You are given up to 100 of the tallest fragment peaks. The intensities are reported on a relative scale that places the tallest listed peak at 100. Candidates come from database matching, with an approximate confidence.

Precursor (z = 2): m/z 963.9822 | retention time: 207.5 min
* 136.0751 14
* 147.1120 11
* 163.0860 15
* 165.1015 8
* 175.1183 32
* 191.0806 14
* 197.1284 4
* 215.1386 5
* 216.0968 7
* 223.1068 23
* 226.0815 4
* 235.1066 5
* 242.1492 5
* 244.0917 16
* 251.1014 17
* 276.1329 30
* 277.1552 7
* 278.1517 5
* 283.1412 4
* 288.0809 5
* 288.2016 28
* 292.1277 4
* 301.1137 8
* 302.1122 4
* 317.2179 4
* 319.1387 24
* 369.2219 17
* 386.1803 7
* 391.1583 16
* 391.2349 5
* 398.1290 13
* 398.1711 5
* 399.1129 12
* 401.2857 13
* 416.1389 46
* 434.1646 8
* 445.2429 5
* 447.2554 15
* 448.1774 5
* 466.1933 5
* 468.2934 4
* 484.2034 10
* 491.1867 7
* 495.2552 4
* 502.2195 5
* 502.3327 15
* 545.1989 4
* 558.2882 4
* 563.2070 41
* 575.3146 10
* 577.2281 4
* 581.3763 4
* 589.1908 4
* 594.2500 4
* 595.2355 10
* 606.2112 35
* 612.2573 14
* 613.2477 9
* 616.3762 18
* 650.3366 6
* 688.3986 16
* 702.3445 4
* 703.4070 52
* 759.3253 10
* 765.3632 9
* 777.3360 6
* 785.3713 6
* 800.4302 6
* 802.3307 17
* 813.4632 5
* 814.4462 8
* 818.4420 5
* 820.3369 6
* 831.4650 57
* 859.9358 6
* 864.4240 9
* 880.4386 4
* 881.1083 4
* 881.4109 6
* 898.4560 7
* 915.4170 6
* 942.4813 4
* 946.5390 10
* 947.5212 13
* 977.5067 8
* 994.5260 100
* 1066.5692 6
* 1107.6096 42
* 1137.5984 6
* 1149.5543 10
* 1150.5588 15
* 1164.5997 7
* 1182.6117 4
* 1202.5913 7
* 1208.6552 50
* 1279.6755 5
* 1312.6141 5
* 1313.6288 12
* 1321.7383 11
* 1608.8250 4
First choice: (carb)-FQDGDLTLYQSNTILR - 0.99
Mods: carbamylation on the N-terminus | Calculated mass: 1925.9483 Da | Error: +0.8 ppm | Explained intensity: 55% | From protein: Glutathione S-transferase P (GSTP1, P09211) | Residues: 56-71 | Organism: Homo sapiens | Measured neutral mass: 1925.950 Da | Order not shown by the fragments: none
Fragment ions: 136.0751 is immonium Y; 163.0860 is a1; 175.1183 is y1; 191.0806 is b1; 197.1284 is internal LT-H2O; 215.1386 is internal LT; 216.0968 is internal QS; 244.0917 is internal QD; 277.1552 is internal LY; 288.0809 is internal DGD; 288.2016 is y2; 292.1277 is internal YQ; 301.1137 is internal QDG; 302.1122 is b2-NH3; 319.1387 is b2; 401.2857 is y3; 416.1389 is internal QDGD; 434.1646 is b3; 491.1867 is b4; 502.3327 is y4; 589.1908 is b5-NH3; 606.2112 is b5; 616.3762 is y5; 703.4070 is y6; 802.3307 is b7-H2O; 820.3369 is b7; 831.4650 is y7; 859.9358 is y15-H2O++; 915.4170 is b8-H2O; 977.5067 is y8-NH3; 994.5260 is y8; 1107.6096 is y9; 1208.6552 is y10; 1321.7383 is y11; 1608.8250 is y14

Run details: Organism: Homo sapiens. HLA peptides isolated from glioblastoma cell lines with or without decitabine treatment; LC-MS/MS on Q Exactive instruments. Conditions of this sample: material: glioblastoma cell line cells. Fragmentation was carried out by HCD.